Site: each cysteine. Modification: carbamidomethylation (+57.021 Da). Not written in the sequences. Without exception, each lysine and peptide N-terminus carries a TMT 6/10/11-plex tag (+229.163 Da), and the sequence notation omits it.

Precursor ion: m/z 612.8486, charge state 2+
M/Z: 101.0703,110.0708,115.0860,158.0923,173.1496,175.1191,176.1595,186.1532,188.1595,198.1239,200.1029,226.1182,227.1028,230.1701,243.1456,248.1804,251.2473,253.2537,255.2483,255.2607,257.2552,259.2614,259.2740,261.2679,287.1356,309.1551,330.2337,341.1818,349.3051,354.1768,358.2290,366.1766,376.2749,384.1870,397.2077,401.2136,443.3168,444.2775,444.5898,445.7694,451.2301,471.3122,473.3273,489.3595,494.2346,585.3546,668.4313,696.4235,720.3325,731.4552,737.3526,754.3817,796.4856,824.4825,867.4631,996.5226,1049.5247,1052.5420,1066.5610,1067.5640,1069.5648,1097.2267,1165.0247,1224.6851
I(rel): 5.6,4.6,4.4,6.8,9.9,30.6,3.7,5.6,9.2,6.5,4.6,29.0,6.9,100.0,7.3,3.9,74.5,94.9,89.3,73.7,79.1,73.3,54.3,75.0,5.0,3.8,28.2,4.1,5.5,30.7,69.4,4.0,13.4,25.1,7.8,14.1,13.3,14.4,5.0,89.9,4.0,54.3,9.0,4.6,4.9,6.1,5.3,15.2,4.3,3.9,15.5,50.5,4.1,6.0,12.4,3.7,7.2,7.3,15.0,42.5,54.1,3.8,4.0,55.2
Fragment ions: 101.0703 (Imm-Q), 158.0923 (y1-NH3), 175.1191 (y1), 230.1701 (whole tag), 287.1356 (y2-NH3), 330.2337 (a1), 354.1768 (internal PQQ), 358.2290 (b1), 384.1870 (y3-NH3), 401.2136 (y3), 443.3168 (a2), 451.2301 (internal PQQP), 471.3122 (b2), 668.4313 (a4), 696.4235 (b4), 737.3526 (y6-NH3), 754.3817 (y6), 796.4856 (a5), 824.4825 (b5), 867.4631 (y7), 1224.6851 (parent)
Proposed peptides: {"QIPQQPER": "fairly high, 95%"}
Elemental formula: C50[13C]4H90N15[15N]O16
Precursor mass error: +0.1 ppm
Cleavages seen: 5 of 7
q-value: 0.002
Protein: Cell division cycle 20, cofactor of APC complex (MGAL_10B054620, A0A8B6G495)
Residues: 205-212
Species: Mytilus galloprovincialis

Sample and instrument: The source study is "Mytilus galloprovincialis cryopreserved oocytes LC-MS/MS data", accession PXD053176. The sample under study is from Mytilus galloprovincialis. Experimental condition: material: oocytes; multiplexed conditions: seawater control, DMSO 1.5 M, ethylene glycol 1.5 M, each cryoprotectant with flash freezing or monitored slow freezing; fraction: 3. Proteins were digested with trypsin. Acquired on LTQ Orbitrap Elite.